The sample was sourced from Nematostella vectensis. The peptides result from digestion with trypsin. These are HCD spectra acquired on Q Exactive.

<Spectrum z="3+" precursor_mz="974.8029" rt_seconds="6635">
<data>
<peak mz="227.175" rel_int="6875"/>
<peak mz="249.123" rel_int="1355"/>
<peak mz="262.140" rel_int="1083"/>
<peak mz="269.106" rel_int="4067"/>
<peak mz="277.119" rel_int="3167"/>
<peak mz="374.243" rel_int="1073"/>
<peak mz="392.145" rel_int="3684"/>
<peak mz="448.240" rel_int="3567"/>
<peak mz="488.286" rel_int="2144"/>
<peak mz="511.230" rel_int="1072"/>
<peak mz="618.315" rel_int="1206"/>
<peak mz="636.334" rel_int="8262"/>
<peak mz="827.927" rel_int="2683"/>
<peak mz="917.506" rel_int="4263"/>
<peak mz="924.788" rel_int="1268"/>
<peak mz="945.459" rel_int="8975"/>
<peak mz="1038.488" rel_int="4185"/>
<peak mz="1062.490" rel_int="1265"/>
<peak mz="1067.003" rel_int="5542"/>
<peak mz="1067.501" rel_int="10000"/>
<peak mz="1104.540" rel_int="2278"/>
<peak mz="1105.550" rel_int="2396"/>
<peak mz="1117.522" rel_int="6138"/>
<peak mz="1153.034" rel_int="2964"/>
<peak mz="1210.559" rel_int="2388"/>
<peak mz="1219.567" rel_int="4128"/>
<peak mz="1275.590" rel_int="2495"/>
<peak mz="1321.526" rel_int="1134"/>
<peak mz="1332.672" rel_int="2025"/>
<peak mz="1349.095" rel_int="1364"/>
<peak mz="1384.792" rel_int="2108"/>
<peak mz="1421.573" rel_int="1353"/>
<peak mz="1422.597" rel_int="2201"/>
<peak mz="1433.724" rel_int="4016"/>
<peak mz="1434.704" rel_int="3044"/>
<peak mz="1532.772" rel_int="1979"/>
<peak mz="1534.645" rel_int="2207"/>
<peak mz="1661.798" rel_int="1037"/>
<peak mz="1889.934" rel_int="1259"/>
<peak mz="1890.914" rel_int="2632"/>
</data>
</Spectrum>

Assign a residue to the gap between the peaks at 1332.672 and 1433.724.
The residue mass of threonine (T) is 101.048, which matches the gap of 101.052.

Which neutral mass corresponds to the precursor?
A neutral mass of 2921.387 Da follows from (m/z − 1.00728) × 3.

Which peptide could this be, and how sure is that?
1. LLFEDATGGEPMEVTIDEGNKLDSVDK - confident, 99%

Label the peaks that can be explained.
y20++ isotope at 1067.501, y17++ at 945.459, b2+ at 227.175, y21++ at 1117.522, y20++ at 1067.003, y19++ at 1038.488, y11+ at 1219.567, y13+ at 1433.724, internal-FED at 392.145, y4+ at 448.240, internal-FE at 277.119, y22++ at 1153.034, y10+ isotope at 1105.550, y23++ at 1210.559, y10+ at 1104.540, y12+ at 1332.672, y14+ at 1532.772, internal-FE-CO at 249.123, y17+ at 1889.934, b5+ at 618.315, y2+ at 262.140, b3+ at 374.243, y15+ at 1661.798

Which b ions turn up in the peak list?
b2, b3 and b5.